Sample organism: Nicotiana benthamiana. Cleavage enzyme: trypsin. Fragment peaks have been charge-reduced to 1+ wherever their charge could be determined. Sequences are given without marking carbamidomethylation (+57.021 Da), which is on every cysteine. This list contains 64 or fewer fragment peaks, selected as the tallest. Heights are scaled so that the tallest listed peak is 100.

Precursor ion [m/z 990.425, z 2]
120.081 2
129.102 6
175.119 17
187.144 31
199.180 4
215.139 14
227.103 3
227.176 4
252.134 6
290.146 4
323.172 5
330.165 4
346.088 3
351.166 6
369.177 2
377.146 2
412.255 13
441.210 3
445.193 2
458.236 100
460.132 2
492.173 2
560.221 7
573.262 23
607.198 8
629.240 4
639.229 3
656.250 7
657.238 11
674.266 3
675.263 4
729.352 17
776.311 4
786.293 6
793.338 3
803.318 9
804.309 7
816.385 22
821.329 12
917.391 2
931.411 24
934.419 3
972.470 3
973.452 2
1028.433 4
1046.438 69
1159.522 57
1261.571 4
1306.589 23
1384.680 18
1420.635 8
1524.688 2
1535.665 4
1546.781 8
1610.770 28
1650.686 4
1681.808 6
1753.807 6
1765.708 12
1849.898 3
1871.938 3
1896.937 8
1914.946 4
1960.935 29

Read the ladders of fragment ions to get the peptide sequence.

With m/z 990.425 and charge 2+, the precursor has a neutral mass of 1978.835 Da.

In the y series, reading runs from the C-terminus and begins at water plus a proton (19.018):
y1 175.119: +156.101 = R
y2 290.146: +115.027 = D
y4 458.236: +168.090 = a gap that fits A + P (order open)
y5 573.262: +115.026 = D
y 729.352: +156.090 = a gap that fits R, or G + V (order open)
y 816.385: +87.033 = S
y 931.411: +115.026 = D
y 1046.438: +115.027 = D
y 1159.522: +113.084 = L/I
y 1306.589: +147.067 = F
y 1420.635: +114.046 = N
y 1535.665: +115.030 = D
y 1650.686: +115.021 = D
y 1765.708: +115.022 = D
MH+ minus the last y ion: 214.13 = a gap that fits L/I + T (order open)

Series: b; read from: N-terminus; start: a proton (1.007):
b2 215.139: +214.132 = a gap that fits L/I + T (order open)
b3 330.165: +115.026 = D
b4 445.193: +115.028 = D
b5 560.221: +115.028 = D
b6 674.266: +114.045 = N
b7 821.329: +147.063 = F
b8 934.419: +113.090 = L/I

Putting the steps together: <gap 214.132>DDDNFLDDS<gap 156.090>D<gap 168.090>DR. This is not a full sequence. L is written for L/I.

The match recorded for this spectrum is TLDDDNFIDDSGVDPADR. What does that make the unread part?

TL accounts for the 214.132 gap (calc. 214.132).
GV accounts for the 156.090 gap (calc. 156.090).
PA accounts for the 168.090 gap (calc. 168.090).
Total: 1978.839 Da calculated, 1978.835 Da from the precursor.

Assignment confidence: almost certain, 99%
Peak assignments: [(458.236, "y4"), (1046.438, "y10"), (1159.522, "y11"), (187.144, "a2"), (931.411, "y9"), (573.262, "y5"), (1306.589, "y12"), (816.385, "y8"), (175.119, "y1"), (729.352, "y7"), (215.139, "b2"), (1765.708, "y16"), (821.329, "b7"), (657.238, "b6-NH3"), (803.318, "b7-H2O"), (1420.635, "y13"), (560.221, "b5"), (804.309, "b7-NH3"), (656.250, "b6-H2O"), (290.146, "y2"), (330.165, "b3"), (1650.686, "y15"), (1028.433, "y10-H2O"), (1535.665, "y14"), (934.419, "b8"), (674.266, "b6"), (346.088, "int(DDD)"), (793.338, "a7"), (441.210, "y4-NH3"), (120.081, "Imm-F"), (445.193, "b4"), (492.173, "int(DDNF)"), (917.391, "b8-NH3"), (377.146, "int(DNF)"), (369.177, "int(GVDP)"), (460.132, "int(DDDN)")]